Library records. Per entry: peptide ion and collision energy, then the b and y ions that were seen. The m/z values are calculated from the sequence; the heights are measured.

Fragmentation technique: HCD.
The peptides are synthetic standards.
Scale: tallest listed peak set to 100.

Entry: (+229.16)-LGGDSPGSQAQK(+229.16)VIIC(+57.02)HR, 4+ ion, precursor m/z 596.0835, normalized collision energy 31
659.356 [100] "b5"
677.403 [72] "y9^2+"
813.459 [54] "y12^2+"
572.324 [52] "b4"
641.884 [48] "y8^2+"
574.993 [37] "y13^3+"
741.432 [31] "y10^2+"
585.293 [29] "y4"
698.377 [27] "y5"
577.855 [22] "y7^2+"
784.948 [20] "y11^2+"
797.445 [18] "y6"
861.985 [14] "y13^2+"
900.462 [14] "b8"
175.119 [13] "y1"
472.209 [10] "y3"
661.353 [8] "y16^3+"
842.475 [6] "b13^2+"
523.635 [4] "y11^3+"
792.941 [4] "b12^2+"
1028.521 [4] "b9"
312.178 [3] "y2"
343.254 [3] "b1"
400.276 [3] "b2"
457.297 [3] "b3"
604.003 [3] "y14^3+"
349.692 [2] "y5^2+"
736.405 [2] "b17^3+"
1099.558 [2] "b10"
293.150 [1] "y4^2+"
399.226 [1] "y6^2+"
451.938 [1] "y9^3+"

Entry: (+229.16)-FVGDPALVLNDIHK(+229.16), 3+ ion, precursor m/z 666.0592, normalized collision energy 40
648.355 [100] "b4"
816.445 [77] "b6"
513.335 [50] "y2"
376.276 [46] "y1"
929.529 [32] "b7"
257.171 [26] "y2^2+"
626.419 [17] "y3"
855.489 [14] "y5"
377.239 [10] "b1"
968.573 [10] "y6"
476.307 [9] "b2"
741.446 [9] "y4"
1028.598 [7] "b8"
533.328 [6] "b3"
745.408 [6] "b5"
313.713 [4] "y3^2+"
428.248 [3] "y5^2+"
1067.641 [3] "y7"
371.226 [2] "y4^2+"
484.790 [2] "y6^2+"
534.324 [2] "y7^2+"
1370.752 [1] "b11"

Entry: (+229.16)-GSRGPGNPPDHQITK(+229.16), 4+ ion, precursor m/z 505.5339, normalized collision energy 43
582.802 [100] "b10^2+"
477.323 [39] "y2"
428.235 [28] "b7^2+"
590.407 [21] "y3"
376.276 [18] "y1"
651.331 [15] "b11^2+"
476.762 [10] "b8^2+"
434.556 [7] "b11^3+"
855.463 [6] "b7"
534.306 [4] "y7^2+"
718.466 [4] "y4"
265.666 [2] "b3^2+"
371.214 [2] "b6^2+"
497.270 [2] "y12^3+"
525.288 [2] "b9^2+"
741.421 [2] "b6"
1164.596 [2] "b10"
239.165 [1] "y2^2+"

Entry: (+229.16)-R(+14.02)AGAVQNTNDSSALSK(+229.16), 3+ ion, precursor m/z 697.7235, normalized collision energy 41
463.308 [100] "y2"
576.392 [50] "y3"
470.780 [45] "b7^2+"
635.839 [38] "b10^2+"
413.758 [37] "b6^2+"
376.276 [33] "y1"
647.429 [30] "y4"
734.461 [24] "y5"
821.493 [16] "y6"
698.451 [15] "b5"
826.510 [13] "b6"
521.304 [12] "b8^2+"
578.325 [11] "b9^2+"
679.355 [11] "b11^2+"
599.383 [9] "b4"
936.520 [9] "y7"
349.729 [8] "b5^2+"
940.553 [7] "b7"
300.195 [5] "b4^2+"
1050.563 [5] "y8"
722.871 [4] "b12^2+"
1270.670 [4] "b10"
1041.600 [3] "b8"
200.647 [2] "b1^2+"
471.324 [2] "b2"

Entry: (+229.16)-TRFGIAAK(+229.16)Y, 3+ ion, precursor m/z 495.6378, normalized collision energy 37
681.413 [100] "y4"
610.376 [75] "y3"
539.339 [63] "y2"
946.567 [22] "b7"
244.163 [21] "b2^2+"
182.081 [14] "y1"
346.208 [14] "b4^2+"
438.269 [14] "b6^2+"
851.519 [14] "y6"
473.787 [12] "b7^2+"
875.530 [11] "b6"
794.497 [10] "y5"
998.587 [10] "y7"
402.750 [7] "b5^2+"
804.493 [7] "b5"
577.848 [5] "y8^2+"
487.319 [4] "b2"
652.416 [4] "b8^2+"
691.409 [4] "b4"
331.218 [3] "b1"
634.387 [3] "b3"

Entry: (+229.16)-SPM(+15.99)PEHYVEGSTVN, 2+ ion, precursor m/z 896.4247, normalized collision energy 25
658.313 [100] "b9^2+"
830.398 [93] "b13^2+"
780.864 [91] "b12^2+"
730.340 [67] "b11^2+"
593.792 [53] "b8^2+"
686.824 [51] "b10^2+"
544.258 [37] "b7^2+"
924.445 [28] "b6"
606.273 [26] "y6"
317.202 [23] "b1"
561.290 [23] "b3"
1186.576 [23] "b8"
1087.508 [19] "b7"
705.341 [16] "y7"
787.386 [12] "b5"
868.405 [12] "y8"
232.129 [9] "y2"
477.230 [9] "y5"
1005.464 [7] "y9"
1231.559 [7] "y11"
1315.619 [7] "b9"
133.061 [5] "y1"
333.177 [5] "y3"
420.209 [5] "y4"